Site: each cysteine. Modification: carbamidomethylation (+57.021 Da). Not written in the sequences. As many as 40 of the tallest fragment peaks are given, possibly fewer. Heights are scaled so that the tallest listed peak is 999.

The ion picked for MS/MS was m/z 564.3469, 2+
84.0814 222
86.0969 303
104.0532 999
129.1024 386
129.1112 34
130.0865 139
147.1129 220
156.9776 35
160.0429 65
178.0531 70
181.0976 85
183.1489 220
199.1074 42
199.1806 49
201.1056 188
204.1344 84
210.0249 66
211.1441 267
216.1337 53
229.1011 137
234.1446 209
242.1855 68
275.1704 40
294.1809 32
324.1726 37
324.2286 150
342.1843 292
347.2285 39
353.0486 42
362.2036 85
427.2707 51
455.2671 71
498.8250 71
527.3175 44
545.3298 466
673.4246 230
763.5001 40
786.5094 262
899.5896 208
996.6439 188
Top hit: MPLLKPTLSK
Reliability: confident
Elemental formula: C52H94N12O13S
Theoretical neutral mass: 1126.6784 Da
From protein: Uncharacterized protein (LtaPh_0805500, A0A640KEM1)
Order taken from the database: P6-T7
Fragment assignments: 147.1129 [y1 +K], 234.1446 [y2 +S], 347.2285 [y3 +L], 545.3298 [y5 +PT], 673.4246 [y6 +K], 786.5094 [y7 +L], 899.5896 [y8 +L], 996.6439 [y9 +P], 498.8250 [y9++], 229.1011 [b2 +MP], 342.1843 [b3 +L], 455.2671 [b4 +L], 129.1024 [y1-H2O], 130.0865 [y1-NH3], 216.1337 [y2-H2O], 527.3175 [y5-H2O], 324.1726 [b3-H2O], 201.1056 [a2], 427.2707 [a4], 181.0976 [internal-PT-H2O], 183.1489 [internal-PL-CO], 199.1074 [internal-PT], 211.1441 [internal-PL], 242.1855 [internal-LK], 324.2286 [internal-PLL], 84.0814 [imm. K-NH3], 86.0969 [imm. L/I], 104.0532 [imm. M]

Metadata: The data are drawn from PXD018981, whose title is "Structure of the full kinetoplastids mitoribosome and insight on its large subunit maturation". The study's record names Leishmania tarentolae and Trypanosoma cruzi cruzi. Digestion: trypsin. Note that the instrument was Q Exactive.